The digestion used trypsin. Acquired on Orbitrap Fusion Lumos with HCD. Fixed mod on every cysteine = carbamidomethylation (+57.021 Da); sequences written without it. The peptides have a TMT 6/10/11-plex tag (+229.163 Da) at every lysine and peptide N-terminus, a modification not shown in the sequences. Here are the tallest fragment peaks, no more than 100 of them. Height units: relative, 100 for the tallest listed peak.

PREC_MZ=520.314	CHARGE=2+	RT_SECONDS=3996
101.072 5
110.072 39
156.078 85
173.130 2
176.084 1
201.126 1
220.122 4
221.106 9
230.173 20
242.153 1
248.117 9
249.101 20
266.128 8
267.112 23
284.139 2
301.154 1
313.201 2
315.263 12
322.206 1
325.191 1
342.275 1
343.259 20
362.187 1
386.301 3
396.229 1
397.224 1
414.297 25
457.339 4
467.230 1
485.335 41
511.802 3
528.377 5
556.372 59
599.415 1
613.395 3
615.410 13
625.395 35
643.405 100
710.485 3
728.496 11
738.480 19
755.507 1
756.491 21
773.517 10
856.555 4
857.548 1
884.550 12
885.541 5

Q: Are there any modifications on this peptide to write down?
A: No reportable modification.

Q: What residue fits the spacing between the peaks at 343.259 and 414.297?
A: gap=71.038; residue=alanine (A); residue mass=71.037

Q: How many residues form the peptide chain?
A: A total of 8 residues.

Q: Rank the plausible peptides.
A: {"IAAASLQH": 0.99}

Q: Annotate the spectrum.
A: 156.08 y(1), 284.14 y(2), 397.22 y(3), 343.26 b(1), 414.30 b(2), 485.34 b(3), 556.37 b(4), 643.41 b(5), 756.49 b(6), 884.55 b(7), 266.13 y(2)-H2O, 267.11 y(2)-NH3, 467.23 y(4)-NH3, 625.40 b(5)-H2O, 738.48 b(6)-H2O, 315.26 a(1), 386.30 a(2), 457.34 a(3), 528.38 a(4), 615.41 a(5), 728.50 a(6), 856.56 a(7), 511.80 precursor-NH3++, 173.13 int(SL-CO), 201.13 int(SL), 242.15 int(LQ), 301.15 int(AAAS), 101.07 immonium Q, 110.07 immonium H, 230.17 intact tag

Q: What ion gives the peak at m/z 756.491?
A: Peak m/z 756.491 -> b(6): the first 6 residues (IAAASL), charge 1+.

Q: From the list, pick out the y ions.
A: y1, y2 and y3.

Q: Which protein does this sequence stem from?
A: Signal recognition particle protein (ffh, B8FRL7), residues 169 to 176.

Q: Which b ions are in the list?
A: b1, b2, b3, b4, b5, b6 and b7.